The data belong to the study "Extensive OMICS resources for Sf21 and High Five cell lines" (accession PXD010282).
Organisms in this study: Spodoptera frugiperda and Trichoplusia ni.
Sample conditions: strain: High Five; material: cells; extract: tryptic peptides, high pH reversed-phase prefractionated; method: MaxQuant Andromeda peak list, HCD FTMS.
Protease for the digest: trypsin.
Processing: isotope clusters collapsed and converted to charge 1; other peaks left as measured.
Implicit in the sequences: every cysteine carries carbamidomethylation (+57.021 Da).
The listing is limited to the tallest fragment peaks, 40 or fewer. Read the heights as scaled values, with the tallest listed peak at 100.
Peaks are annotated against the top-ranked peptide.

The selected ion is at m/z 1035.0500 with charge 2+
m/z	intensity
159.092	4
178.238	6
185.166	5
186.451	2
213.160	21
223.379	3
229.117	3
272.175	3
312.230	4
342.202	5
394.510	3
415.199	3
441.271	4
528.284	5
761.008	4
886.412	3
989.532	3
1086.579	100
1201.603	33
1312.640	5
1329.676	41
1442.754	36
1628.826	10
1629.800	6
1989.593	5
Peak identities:
imm W 159.092
a2 185.166
b2 213.160
int VE 229.117
b3 312.230
int LVE 342.202
int VEW 415.199
b4 441.271
int LVEW 528.284
y8 989.532
y9 1086.579
y10 1201.603
y11-NH3 1312.640
y11 1329.676
y12 1442.754
y13 1628.826
Top candidate: VLVEWLQDPTQELELTR
Certainty: high
Lower-ranked matches: none
Modifications: none; Formula: C93H149N23O30; Error: +0.7 ppm; Bond coverage: 8 of 16; Protein match: Protein farnesyltransferase/geranylgeranyltransferase type-1 subunit alpha (LOC113498340, A0A7E5W1G5); Taxon: Trichoplusia ni